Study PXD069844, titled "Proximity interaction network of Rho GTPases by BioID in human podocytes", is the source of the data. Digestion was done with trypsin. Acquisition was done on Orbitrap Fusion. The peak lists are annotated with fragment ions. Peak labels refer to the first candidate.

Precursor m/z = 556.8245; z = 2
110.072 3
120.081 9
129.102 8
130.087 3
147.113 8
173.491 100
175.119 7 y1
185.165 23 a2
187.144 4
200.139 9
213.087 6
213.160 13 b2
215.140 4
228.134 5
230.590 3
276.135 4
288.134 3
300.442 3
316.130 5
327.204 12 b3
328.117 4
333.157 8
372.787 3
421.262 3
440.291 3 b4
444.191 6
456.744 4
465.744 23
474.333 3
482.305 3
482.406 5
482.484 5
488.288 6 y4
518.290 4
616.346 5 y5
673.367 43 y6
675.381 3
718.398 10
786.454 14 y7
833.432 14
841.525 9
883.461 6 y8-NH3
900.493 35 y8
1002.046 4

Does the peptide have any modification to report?
Nope.

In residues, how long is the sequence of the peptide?
10 residues.

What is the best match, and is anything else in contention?
VLNLGQALER - confident